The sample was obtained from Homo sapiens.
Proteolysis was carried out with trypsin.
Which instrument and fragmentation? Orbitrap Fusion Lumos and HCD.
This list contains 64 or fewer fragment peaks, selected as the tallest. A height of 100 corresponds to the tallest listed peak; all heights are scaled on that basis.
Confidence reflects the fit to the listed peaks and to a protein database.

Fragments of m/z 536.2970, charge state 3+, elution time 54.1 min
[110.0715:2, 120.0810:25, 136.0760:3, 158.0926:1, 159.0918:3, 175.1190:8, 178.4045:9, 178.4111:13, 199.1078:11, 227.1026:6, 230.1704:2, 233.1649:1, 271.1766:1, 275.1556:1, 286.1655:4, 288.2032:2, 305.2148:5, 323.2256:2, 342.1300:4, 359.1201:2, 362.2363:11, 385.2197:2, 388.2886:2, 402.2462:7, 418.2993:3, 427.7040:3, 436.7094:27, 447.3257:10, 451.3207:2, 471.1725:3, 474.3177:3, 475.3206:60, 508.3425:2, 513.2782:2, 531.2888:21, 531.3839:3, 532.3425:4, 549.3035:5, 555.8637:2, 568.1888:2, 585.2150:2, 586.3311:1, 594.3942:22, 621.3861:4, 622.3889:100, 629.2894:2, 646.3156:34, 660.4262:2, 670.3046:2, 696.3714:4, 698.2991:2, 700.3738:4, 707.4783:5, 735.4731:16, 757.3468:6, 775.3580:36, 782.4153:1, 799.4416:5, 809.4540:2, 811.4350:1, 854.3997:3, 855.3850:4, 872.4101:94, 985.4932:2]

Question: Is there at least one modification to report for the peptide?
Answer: Yes. Reportable: a TMTpro tag on the N-terminus.

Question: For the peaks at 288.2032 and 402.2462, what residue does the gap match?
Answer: It works out to 114.0430, which fits asparagine (N) (residue mass 114.0429).

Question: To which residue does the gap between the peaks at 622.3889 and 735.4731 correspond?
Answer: The residue mass of leucine or isoleucine (L/I) is 113.0841, which matches the gap of 113.0842.

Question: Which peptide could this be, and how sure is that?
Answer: [TMTpro]-GLFLPEDENLR, 0.99

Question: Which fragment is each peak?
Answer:
175.1190,y(1)+
288.2032,y(2)+
402.2462,y(3)+
531.2888,y(4)+
646.3156,y(5)+
775.3580,y(6)+
872.4101,y(7)+
436.7094,y(7)++
985.4932,y(8)+
362.2363,b(1)+
475.3206,b(2)+
622.3889,b(3)+
735.4731,b(4)+
158.0926,y(1)-NH3+
271.1766,y(2)-NH3+
385.2197,y(3)-NH3+
513.2782,y(4)-H2O+
629.2894,y(5)-NH3+
757.3468,y(6)-H2O+
854.3997,y(7)-H2O+
855.3850,y(7)-NH3+
427.7040,y(7)-H2O++
447.3257,a(2)+
594.3942,a(3)+
707.4783,a(4)+
199.1078,int(PE-CO)
227.1026,int(PE)
342.1300,int(PED)
359.1201,int(DEN)
471.1725,int(PEDE)
585.2150,int(PEDEN)
698.2991,int(PEDENL)
120.0810,F immonium
305.2148,cleaved tag

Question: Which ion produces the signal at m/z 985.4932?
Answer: It is y(8)+ at m/z 985.4932: the last 8 residues (LPEDENLR), charge 1+.

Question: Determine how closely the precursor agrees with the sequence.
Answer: With a calculated m/z of 536.2968, the error comes to +0.3 ppm.

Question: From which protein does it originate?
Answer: Aspartyl/asparaginyl beta-hydroxylase (ASPH, Q12797), residues 610 to 620.

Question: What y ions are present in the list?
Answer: y1, y2, y3, y4, y5, y6, y7 and y8.